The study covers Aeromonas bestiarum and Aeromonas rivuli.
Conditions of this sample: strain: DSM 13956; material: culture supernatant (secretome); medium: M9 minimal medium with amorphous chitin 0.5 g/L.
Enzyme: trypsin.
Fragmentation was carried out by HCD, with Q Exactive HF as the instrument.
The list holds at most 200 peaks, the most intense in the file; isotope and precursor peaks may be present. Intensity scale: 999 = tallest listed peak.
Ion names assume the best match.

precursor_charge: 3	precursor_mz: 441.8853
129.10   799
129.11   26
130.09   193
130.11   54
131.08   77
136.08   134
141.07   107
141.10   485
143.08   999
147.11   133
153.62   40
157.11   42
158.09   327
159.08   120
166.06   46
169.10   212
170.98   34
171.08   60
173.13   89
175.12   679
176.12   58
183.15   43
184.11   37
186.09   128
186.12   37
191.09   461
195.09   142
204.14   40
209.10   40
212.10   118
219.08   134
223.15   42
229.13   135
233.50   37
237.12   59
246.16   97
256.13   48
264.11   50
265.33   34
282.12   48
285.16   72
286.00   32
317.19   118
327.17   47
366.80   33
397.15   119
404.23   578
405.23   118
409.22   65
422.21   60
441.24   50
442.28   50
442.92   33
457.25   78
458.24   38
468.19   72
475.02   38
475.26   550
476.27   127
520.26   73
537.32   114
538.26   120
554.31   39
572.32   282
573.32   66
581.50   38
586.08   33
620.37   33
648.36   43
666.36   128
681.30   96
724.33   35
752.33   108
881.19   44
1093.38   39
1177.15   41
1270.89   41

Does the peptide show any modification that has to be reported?
No reportable modification.

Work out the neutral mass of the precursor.
1322.634 Da, calculated as (m/z − 1.00728) × 3.

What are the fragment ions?
175.12	y1
246.16	y2
317.19	y3
404.23	y4
475.26	y5
572.32	y6
520.26	y11²⁺
186.09	b2
285.16	b3
422.21	b4
681.30	b7
752.33	b8
157.11	y1-H2O
229.13	y2-NH3
457.25	y5-H2O
458.24	y5-NH3
554.31	y6-H2O
158.09	a2
256.13	int(PAS)
264.11	int(HGS-H2O)
282.12	int(HGS)
327.17	int(APAS)
397.15	int(HGSD)
129.11	imm. R
176.12	y1 M+1
405.23	y4 M+1
476.27	y5 M+1
573.32	y6 M+1

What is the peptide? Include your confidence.
#1 NAVHGSDAPASAAR - very high

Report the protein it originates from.
Nucleoside diphosphate kinase (ndk, A0A3S5WQS0, Aeromonas caviae), residues 114 to 127; the same sequence is also encoded elsewhere (other genes: 2).

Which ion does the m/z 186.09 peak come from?
Ion: b2. m/z: 186.09. Corresponds to the first 2 residues (NA), charge 1+.

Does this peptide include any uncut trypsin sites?
None.